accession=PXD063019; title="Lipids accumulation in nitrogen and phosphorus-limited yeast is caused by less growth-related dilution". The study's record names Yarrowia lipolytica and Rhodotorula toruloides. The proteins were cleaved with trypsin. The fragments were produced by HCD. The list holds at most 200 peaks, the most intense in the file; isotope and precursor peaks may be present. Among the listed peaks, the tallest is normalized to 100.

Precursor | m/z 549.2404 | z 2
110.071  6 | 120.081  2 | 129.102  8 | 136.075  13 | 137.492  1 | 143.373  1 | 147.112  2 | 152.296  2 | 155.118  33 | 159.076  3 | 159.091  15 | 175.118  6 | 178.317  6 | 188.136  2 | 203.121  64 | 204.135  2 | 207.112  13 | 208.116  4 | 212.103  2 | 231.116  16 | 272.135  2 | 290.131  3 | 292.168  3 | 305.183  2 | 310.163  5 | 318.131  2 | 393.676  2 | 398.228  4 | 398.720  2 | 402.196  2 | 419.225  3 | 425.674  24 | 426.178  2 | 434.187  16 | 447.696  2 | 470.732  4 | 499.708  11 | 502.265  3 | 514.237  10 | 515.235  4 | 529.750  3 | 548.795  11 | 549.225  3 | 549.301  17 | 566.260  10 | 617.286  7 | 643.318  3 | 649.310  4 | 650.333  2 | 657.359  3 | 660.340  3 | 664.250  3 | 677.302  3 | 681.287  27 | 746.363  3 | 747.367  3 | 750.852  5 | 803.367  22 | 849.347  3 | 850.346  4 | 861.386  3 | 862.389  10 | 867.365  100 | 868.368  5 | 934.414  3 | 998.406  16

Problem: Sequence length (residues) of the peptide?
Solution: 9 residues in total.

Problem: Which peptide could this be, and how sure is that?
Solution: VMWDM[+15.9949]NTGK 99%

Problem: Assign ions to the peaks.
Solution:
129.10,y1-H2O
147.11,y1
159.08,internal TG
159.09,W immonium
203.12,a2
204.14,y2
231.12,b2
305.18,y3
402.20,y4-NH3
419.23,y4
425.67,y7-NH3(2+)
426.18,y7-NH3(2+) isotope
434.19,y7(2+)
499.71,y8(2+)
502.27,y5-CH4SO
566.26,y5
617.29,y6-CH4SO
681.29,y6
803.37,y7-CH4SO
849.35,y7-H2O
850.35,y7-NH3
867.37,y7
868.37,y7 isotope
934.41,y8-CH4SO
998.41,y8

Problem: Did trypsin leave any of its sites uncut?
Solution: Count: 0.